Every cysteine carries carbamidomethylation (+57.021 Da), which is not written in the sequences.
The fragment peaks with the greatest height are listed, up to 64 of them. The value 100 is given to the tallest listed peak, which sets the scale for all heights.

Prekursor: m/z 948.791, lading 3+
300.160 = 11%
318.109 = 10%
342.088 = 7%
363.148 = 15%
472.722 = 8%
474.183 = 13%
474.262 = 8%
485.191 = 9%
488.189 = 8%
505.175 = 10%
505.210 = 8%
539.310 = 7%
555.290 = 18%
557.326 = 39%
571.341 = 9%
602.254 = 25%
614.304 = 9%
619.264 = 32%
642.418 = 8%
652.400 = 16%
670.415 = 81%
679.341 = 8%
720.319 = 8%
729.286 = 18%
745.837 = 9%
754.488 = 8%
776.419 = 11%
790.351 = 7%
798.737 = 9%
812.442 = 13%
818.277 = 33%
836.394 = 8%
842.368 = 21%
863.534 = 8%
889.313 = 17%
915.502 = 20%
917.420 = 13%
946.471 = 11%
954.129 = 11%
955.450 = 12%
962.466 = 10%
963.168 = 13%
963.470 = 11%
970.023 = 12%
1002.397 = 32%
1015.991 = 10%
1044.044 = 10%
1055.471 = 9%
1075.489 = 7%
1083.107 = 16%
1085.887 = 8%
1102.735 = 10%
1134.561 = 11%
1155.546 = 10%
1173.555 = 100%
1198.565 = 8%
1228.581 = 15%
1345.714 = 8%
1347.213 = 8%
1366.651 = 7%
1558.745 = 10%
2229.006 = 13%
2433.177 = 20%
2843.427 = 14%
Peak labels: 363.148 (y3) | 474.183 (y4-NH3) | 539.310 (b6-H2O) | 555.290 (PNPFV internal) | 557.326 (b6) | 619.264 (y5) | 642.418 (a7) | 652.400 (b7-H2O) | 670.415 (b7) | 812.442 (b8-H2O) | 962.466 (y8) | 963.470 (y8 M+1) | 1155.546 (y10-H2O) | 1173.555 (y10) | 1558.745 (b15)
Rank 1: GTSVVLICPQDGMEAIPNPFVQQQDT, highly likely, 90%
Modified residues: only the fixed ones; Share of listed intensity explained: 39%; Bonds covered: 7 of 25; Source protein: U6 snRNA-associated Sm-like protein LSm7 (Lsm7, Q9CQQ8); Location: 78-103

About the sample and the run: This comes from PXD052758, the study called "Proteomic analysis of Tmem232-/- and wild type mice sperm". Biological source: Mus musculus. Conditions of this sample: material: sperm from caudal epididymis; time: 8 weeks old; multiplexed genotypes: Tmem232 knockout and wild type. Protein cleavage by trypsin. For these measurements the instrument was timsTOF Pro. Note that fragments of known charge are reported as if singly charged.